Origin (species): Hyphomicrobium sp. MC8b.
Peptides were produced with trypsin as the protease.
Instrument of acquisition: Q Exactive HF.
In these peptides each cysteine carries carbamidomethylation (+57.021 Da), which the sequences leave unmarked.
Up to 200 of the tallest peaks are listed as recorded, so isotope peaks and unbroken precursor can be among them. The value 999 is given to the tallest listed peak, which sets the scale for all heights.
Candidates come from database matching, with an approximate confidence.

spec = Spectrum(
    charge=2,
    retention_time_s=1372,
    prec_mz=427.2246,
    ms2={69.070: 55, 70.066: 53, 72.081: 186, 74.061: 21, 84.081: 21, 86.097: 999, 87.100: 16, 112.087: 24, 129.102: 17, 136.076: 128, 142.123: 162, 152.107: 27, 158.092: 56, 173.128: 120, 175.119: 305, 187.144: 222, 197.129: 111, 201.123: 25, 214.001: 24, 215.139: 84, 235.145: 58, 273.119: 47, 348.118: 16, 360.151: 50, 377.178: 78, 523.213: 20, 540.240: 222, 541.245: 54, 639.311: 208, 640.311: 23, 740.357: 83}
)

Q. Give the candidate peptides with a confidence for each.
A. ITVYSDR
Confidence in the match: 0.99

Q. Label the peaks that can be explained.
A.
| m/z | ion |
|---|---|
| 72.081 | imm. V |
| 74.061 | imm. T |
| 86.097 | imm. L/I |
| 87.100 | imm. L/I isotope |
| 112.087 | imm. R-NH3 |
| 136.076 | imm. Y |
| 158.092 | y1-NH3 |
| 173.128 | int(TV-CO) |
| 175.119 | y1 |
| 187.144 | a2 |
| 197.129 | b2-H2O |
| 201.123 | int(TV) |
| 215.139 | b2 |
| 273.119 | y2-NH3 |
| 360.151 | y3-NH3 |
| 377.178 | y3 |
| 523.213 | y4-NH3 |
| 540.240 | y4 |
| 541.245 | y4 isotope |
| 639.311 | y5 |
| 640.311 | y5 isotope |
| 740.357 | y6 |

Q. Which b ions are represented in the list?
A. b2.

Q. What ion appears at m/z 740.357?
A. m/z 740.357 is y6: the last 6 residues (TVYSDR), charge 1+.

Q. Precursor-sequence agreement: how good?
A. The calculated m/z equals 427.2243; accordingly, the error equals +0.6 ppm.

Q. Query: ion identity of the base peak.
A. The peak at m/z 86.097 is the ion imm. L/I, which here means the immonium ion of leucine or isoleucine.